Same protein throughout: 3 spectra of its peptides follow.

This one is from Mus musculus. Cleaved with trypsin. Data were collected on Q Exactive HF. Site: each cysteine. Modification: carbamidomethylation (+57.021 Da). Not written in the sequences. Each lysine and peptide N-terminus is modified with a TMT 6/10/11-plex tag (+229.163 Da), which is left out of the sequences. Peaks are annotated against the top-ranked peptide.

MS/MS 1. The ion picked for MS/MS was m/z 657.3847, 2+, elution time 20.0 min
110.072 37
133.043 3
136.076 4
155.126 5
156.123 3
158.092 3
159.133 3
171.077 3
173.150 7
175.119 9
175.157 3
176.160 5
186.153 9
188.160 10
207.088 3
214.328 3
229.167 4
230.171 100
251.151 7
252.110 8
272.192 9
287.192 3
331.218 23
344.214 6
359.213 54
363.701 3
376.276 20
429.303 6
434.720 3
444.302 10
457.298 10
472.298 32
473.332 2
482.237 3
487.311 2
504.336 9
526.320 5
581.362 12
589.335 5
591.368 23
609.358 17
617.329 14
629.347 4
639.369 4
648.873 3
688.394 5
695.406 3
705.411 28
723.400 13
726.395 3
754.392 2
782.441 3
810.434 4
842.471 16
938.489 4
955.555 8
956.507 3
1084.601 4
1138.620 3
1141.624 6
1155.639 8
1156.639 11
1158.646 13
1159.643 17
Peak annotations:
  376.276 y1
  504.336 y2
  591.368 y3
  705.411 y4
  842.471 y5
  955.555 y6
  359.213 b1
  472.298 b2
  609.358 b3
  723.400 b4
  810.434 b5
  938.489 b6
  487.311 y2-NH3
  331.218 a1
  444.302 a2
  581.362 a3
  695.406 a4
  782.441 a5
  648.873 precursor-NH3++
  251.151 LH internal
  252.110 HN internal
  110.072 imm. H
  230.171 intact tag
Best match: ELHNSQK - very high

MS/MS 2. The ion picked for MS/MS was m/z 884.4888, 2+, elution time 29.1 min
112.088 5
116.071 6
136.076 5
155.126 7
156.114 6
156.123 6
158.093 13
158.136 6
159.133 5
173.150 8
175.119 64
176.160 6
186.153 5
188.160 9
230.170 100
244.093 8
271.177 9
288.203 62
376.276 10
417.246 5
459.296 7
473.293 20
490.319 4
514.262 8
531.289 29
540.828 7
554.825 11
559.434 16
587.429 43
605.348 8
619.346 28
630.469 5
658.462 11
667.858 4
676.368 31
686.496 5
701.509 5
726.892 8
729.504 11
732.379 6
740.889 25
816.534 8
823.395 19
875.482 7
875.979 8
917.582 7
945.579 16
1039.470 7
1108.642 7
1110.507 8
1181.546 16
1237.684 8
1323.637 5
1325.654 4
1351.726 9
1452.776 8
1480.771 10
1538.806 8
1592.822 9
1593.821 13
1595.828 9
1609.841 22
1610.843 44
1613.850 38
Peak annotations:
  175.119 y1
  288.203 y2
  417.246 y3
  531.289 y4
  823.395 y6
  1039.470 y8
  1110.507 y9
  1181.546 y10
  587.429 b1
  658.462 b2
  729.504 b3
  816.534 b4
  945.579 b5
  473.293 b5++
  1108.642 b6
  554.825 b6++
  1237.684 b7
  619.346 b7++
  1351.726 b8
  676.368 b8++
  1480.771 b9
  740.889 b9++
  158.093 y1-NH3
  271.177 y2-NH3
  514.262 y4-NH3
  667.858 b8-NH3++
  732.379 b9-NH3++
  559.434 a1
  630.469 a2
  701.509 a3
  917.582 a5
  1452.776 a9
  875.482 precursor-H2O++
  875.979 precursor-NH3++
  244.093 EN internal
  112.088 imm. R-NH3
  136.076 imm. Y
  230.170 intact tag
Best match: KAASEYENEIR - very high

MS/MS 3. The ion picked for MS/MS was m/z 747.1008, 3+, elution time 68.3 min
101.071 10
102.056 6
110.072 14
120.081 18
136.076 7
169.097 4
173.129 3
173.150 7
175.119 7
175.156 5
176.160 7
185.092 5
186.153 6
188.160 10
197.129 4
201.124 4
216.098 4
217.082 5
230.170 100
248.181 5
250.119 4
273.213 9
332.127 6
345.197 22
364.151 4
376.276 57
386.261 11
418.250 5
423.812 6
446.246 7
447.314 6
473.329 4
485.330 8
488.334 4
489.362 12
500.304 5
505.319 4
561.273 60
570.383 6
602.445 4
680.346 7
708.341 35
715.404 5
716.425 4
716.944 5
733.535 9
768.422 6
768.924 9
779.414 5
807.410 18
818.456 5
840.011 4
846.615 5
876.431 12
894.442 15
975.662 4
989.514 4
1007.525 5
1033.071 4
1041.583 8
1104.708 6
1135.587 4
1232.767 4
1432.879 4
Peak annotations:
  376.276 y1
  733.535 y2
  846.615 y3
  423.812 y3++
  975.662 y4
  488.334 y4++
  1104.708 y5
  1232.767 y6
  1432.879 y8
  716.944 y8++
  840.011 y10++
  345.197 b1
  446.246 b2
  561.273 b3
  708.341 b4
  807.410 b5
  894.442 b6
  1007.525 b7
  1135.587 b8
  876.431 b6-H2O
  989.514 b7-H2O
  418.250 a2
  680.346 a4
  779.414 a5
  173.129 SL-CO internal
  201.124 SL internal
  217.082 TD internal
  364.151 TDF internal
  101.071 imm. Q
  102.056 imm. E
  120.081 imm. F
  230.170 intact tag
Best match: DTDFVSLQEELKK - very high

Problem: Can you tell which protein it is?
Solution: Sarcolemmal membrane-associated protein (Slmap, Q3URD3).

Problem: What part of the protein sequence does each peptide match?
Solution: DTDFVSLQEELKK (616-628), KAASEYENEIR (638-648), ELHNSQK (710-716).

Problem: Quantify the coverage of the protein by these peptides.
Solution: covered=31; length=845 residues; coverage=4%